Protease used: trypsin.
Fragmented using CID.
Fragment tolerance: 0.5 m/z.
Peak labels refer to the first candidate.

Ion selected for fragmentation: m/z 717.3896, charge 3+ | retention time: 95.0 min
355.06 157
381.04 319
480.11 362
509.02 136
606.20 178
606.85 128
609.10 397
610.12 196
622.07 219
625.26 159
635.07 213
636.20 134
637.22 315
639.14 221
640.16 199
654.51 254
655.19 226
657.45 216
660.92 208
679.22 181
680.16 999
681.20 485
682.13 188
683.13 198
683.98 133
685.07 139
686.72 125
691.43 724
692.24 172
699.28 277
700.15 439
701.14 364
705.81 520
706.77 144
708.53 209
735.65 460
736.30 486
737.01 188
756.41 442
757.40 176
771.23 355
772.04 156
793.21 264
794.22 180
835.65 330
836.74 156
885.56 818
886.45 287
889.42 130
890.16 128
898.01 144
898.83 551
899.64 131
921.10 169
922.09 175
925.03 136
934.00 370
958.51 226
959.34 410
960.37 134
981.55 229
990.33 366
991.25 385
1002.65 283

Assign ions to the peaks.
381.04 = y3+, 480.11 = y4+, 609.10 = y5+, 680.16 = y6+, 793.21 = y7+, 625.26 = y12++, 756.41 = y14++, 898.83 = y17++, 934.00 = y18++, 990.33 = y19++, 355.06 = b4+, 639.14 = b7+, 679.22 = b14++, 736.30 = b15++, 771.23 = b16++, 835.65 = b17++, 885.56 = b18++, 959.34 = b19++, 1002.65 = b20++, 606.20 = b13-H2O++, 610.12 = y5+ isotope, 681.20 = y6+ isotope

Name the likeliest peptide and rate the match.
GILAGNIFDLGSAQLAEVFSK
Match confidence: almost certain, 99%
Other possibilities: -

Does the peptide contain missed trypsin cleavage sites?
There are none.

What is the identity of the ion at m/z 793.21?
Peak at m/z 793.21, assigned y7+: the last 7 residues (LAEVFSK), charge 1+.

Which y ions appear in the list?
y3, y4, y5, y6, y7, y12, y14, y17, y18 and y19.